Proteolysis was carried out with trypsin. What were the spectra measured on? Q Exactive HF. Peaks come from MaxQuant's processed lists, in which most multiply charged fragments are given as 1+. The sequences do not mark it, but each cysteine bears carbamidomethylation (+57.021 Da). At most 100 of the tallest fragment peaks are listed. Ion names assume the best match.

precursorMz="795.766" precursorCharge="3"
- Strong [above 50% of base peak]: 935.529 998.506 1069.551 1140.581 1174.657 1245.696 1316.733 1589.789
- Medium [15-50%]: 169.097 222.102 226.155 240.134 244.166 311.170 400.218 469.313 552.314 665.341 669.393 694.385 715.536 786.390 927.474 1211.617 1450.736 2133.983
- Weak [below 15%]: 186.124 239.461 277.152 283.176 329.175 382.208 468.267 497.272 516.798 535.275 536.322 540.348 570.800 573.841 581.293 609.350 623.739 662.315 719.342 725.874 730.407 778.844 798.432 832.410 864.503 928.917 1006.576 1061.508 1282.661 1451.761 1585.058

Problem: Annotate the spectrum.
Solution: {"y9": 998.506, "b14": 1245.696, "b15": 1316.733, "y11": 1140.581, "y10": 1069.551, "b10": 935.529, "b13": 1174.657, "y8": 927.474, "y2-H2O": 226.155, "y4": 469.313, "y2": 244.166, "y12": 1211.617, "b16++": 694.385, "b3-H2O": 311.170, "b5-H2O++": 240.134, "b12++": 552.314, "b4": 400.218, "int AP": 169.097, "y6": 669.393, "y15": 1450.736, "y15++": 725.874, "y7": 798.432, "b10++": 468.267, "b11++": 516.798, "y5": 540.348, "int PKPAAA": 536.322, "y13": 1282.661, "b4-H2O": 382.208, "y11++": 570.800, "b9": 864.503, "y10++": 535.275, "b5": 497.272}

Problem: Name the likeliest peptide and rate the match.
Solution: KAEAPKPAAAPAAAAAAEEEAPKPK
Conf.: 99%

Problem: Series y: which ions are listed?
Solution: y2, y4, y5, y6, y7, y8, y9, y10, y11, y12, y13 and y15.

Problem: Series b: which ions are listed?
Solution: b4, b5, b9, b10, b11, b12, b13, b14, b15 and b16.

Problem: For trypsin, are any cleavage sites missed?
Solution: n = 1; after K1.